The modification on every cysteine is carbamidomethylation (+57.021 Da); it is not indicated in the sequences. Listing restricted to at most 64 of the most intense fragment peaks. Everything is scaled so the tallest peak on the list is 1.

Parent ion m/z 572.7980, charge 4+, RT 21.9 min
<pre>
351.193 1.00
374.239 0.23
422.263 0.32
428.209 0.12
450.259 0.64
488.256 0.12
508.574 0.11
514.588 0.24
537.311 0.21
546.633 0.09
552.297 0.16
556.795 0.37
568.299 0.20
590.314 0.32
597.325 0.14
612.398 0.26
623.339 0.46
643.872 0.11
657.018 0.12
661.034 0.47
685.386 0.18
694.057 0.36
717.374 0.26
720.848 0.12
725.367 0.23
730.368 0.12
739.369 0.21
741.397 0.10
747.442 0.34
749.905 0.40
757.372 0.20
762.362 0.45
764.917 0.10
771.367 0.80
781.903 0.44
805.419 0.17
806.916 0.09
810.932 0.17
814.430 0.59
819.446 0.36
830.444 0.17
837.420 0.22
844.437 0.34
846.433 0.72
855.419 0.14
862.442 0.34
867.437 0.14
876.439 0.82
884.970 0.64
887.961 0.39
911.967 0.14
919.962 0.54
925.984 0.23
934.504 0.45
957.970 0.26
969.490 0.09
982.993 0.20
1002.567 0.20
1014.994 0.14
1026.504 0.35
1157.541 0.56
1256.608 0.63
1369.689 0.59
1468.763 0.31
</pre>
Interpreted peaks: [(351.193, "b3"), (374.239, "y3"), (422.263, "a4"), (428.209, "b7 2+"), (450.259, "b4"), (488.256, "int(PLYN)"), (514.588, "b13 3+"), (537.311, "y4"), (556.795, "parent-CH4SO 4+"), (568.299, "parent-H2O 4+"), (597.325, "b5"), (643.872, "y11 2+"), (685.386, "y12-CH4SO 2+"), (717.374, "y12 2+"), (720.848, "b12 2+"), (747.442, "y6"), (749.905, "y13-CH4SO 2+"), (762.362, "b13-H2O 2+"), (771.367, "b13 2+"), (781.903, "y13 2+"), (814.430, "y14-CH4SO 2+"), (837.420, "y14-H2O 2+"), (846.433, "y14 2+"), (855.419, "b7"), (867.437, "b15-H2O 2+"), (876.439, "b15 2+"), (887.961, "y15-CH4SO 2+"), (919.962, "y15 2+"), (957.970, "b16 2+"), (969.490, "y16 2+"), (1002.567, "y9"), (1014.994, "b17 2+")]
Best hit: RGHVFEEM(ox)QRPGTPLYNIK
Est. probability: 99%
PTMs: oxidation on M8
Chemical formula: C101H158N30O29S
Calculated mass: 2287.1532 Da
Matched intensity: 55%
Bonds covered: 12 of 18
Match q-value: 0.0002

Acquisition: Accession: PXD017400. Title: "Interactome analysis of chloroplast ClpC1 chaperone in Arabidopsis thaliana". The specimen is from Arabidopsis thaliana. Protease for the digest: trypsin. MS used: Q Exactive.